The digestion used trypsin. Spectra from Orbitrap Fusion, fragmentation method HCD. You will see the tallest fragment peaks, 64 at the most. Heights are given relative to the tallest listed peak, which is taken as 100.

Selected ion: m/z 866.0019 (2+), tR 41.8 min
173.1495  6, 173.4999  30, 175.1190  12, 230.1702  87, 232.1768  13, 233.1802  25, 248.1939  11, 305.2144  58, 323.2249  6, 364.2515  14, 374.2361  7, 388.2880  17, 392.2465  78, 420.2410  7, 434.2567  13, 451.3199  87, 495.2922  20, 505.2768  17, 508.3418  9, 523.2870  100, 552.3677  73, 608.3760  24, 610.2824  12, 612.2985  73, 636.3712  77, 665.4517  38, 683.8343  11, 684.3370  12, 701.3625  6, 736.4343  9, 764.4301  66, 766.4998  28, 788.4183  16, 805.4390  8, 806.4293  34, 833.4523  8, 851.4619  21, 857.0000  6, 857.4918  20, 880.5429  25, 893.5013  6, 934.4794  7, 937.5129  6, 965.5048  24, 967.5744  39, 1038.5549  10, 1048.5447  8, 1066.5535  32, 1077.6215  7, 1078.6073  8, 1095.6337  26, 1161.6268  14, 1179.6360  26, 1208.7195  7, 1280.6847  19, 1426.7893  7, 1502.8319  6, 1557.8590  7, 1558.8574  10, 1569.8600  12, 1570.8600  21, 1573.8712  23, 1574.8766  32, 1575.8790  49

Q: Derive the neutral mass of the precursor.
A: The calculation (m/z − 1.00728) × 2 returns 1729.989 Da.

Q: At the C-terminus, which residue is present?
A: Lysine, K.

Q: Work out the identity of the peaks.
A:
523.29,b2
451.32,y1
392.25,b1
636.37,b3
552.37,y2
764.43,b4
305.21,whole tag
967.57,y6
665.45,y3
1066.55,b7
766.50,y4
1095.63,y7
1179.64,b8
880.54,y5
608.38,a3
965.50,b6
851.46,b5
495.29,a2
857.49,p-NH3++
1280.68,b9
505.28,b2-H2O
364.25,a1
1161.63,b8-H2O
1038.55,a7
736.43,a4
1048.54,b7-H2O
1078.61,y7-NH3
833.45,b5-H2O
1208.72,y8
1077.62,y7-H2O
857.00,p-H2O++
937.51,a6

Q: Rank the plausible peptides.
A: (+304.21)-SMIQSNTLTK(+304.21) (confidence 0.99)